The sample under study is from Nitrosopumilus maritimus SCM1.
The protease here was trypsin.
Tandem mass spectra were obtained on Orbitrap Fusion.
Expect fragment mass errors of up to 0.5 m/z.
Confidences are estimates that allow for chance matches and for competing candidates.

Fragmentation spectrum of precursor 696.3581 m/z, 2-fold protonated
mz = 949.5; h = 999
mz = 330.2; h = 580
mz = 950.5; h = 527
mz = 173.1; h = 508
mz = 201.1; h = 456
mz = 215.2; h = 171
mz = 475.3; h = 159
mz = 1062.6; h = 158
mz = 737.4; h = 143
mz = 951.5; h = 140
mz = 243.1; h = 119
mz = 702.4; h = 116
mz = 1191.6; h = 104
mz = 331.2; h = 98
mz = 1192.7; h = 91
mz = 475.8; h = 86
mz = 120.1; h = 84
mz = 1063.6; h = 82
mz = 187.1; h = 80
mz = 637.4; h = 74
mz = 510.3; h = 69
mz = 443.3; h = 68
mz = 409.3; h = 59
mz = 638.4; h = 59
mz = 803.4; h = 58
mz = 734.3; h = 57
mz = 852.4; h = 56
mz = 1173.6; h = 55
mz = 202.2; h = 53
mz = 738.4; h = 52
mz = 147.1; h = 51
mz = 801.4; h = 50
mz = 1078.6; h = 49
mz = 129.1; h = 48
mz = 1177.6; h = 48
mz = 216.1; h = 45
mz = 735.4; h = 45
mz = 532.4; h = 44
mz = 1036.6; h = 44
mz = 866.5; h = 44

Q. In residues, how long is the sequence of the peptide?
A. 13 residues long.

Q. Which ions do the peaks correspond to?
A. 147.1: y1, 409.3: y3, 510.3: y4, 737.4: y7, 852.4: y8, 949.5: y9, 475.3: y9²⁺, 1062.6: y10, 1191.6: y11, 201.1: b2, 330.2: b3, 443.3: b4, 129.1: y1-H2O, 1173.6: y11-H2O, 637.4: b6-H2O, 173.1: a2, 120.1: immonium F, 738.4: y7 M+1, 950.5: y9 M+1, 1063.6: y10 M+1, 1192.7: y11 M+1

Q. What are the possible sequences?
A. SLELPDGGITFDK [0.99]

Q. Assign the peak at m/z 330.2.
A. Identity of m/z 330.2: b3 - the first 3 residues (SLE), charge 1+.